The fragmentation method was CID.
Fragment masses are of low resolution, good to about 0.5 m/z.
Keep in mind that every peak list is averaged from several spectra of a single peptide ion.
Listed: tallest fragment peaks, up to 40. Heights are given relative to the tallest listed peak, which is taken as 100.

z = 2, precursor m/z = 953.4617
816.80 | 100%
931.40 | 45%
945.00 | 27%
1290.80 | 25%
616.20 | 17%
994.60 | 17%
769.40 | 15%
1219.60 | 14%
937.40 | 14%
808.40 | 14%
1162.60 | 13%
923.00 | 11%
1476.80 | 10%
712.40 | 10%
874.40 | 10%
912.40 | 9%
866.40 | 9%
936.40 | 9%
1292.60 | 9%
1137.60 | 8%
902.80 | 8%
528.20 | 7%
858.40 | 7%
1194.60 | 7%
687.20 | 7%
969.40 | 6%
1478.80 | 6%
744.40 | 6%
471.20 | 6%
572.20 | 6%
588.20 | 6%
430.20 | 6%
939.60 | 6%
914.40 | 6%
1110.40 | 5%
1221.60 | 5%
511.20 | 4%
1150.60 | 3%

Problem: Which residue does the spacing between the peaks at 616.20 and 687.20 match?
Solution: Observed 71.00, residue mass 71.04, matched to alanine (A).

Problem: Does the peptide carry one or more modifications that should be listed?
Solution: None to report.

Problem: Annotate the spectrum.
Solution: y5 471.20, y6 +G 528.20, y8 +PS 712.40, y9 +G 769.40, y11 +PA 937.40, y12 +G 994.60, y14 +PA 1162.60, y15 +G 1219.60, y16 +A 1290.80, y18 +GE 1476.80, y19²⁺ +R 816.80, y20²⁺ +D 874.40, y21²⁺ +G 902.80, b4 430.20, b6 +GE 616.20, b7 +A 687.20, b8 +G 744.40, b10 +PA 912.40, b11 +G 969.40, b13 +PA 1137.60, b14 +G 1194.60, b21²⁺ 866.40, y6-NH3 511.20, a6 588.20

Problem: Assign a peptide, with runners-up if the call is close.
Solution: {"TGDRGEAGPAGPAGPSGPAGAR": "99%"}

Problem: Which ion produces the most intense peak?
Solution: m/z 816.80 is identified as y19²⁺, representing the last 19 residues (RGEAGPAGPAGPSGPAGAR), charge 2+.

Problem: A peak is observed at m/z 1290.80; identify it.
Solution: m/z 1290.80 = y16; the last 16 residues (AGPAGPAGPSGPAGAR), charge 1+.